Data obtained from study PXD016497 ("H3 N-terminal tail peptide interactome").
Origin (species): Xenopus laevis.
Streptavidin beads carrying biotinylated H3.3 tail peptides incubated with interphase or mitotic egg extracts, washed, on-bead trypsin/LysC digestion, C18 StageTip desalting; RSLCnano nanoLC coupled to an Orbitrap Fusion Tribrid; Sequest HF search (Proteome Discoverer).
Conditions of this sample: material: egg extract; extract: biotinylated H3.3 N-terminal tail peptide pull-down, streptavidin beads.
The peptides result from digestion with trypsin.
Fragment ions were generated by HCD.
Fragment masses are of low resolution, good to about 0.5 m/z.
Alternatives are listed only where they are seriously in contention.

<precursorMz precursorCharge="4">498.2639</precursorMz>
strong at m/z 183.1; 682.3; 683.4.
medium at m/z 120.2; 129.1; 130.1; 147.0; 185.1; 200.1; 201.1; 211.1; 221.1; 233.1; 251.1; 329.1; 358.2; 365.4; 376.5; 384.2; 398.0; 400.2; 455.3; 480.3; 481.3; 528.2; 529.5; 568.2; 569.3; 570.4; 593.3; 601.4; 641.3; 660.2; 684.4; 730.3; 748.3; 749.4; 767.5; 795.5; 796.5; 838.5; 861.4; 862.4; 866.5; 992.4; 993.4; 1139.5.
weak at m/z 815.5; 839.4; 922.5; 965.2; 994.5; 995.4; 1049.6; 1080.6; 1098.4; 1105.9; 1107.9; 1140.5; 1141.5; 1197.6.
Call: KAQEALPIFMMHIGFEK
Reliability: 0.99
Modifications: none; Molecular formula: C92H144N22O23S2; Calculated mass: 1989.0216 Da; Explained intensity: 31%; Backbone bonds with an ion: 11 of 16
Fragment assignments: y1-H2O = 129.1; y1 = 147.0; b2-NH3 = 183.1; b2 = 200.1; y4 = 480.3; b5 = 528.2; y9^2 = 570.4; y5 = 593.3; b6 = 641.3; y6 = 730.3; y13^2 = 767.5; y7 = 861.4; y7 isotope = 862.4; y8 = 992.4; y9 = 1139.5; y9 isotope = 1140.5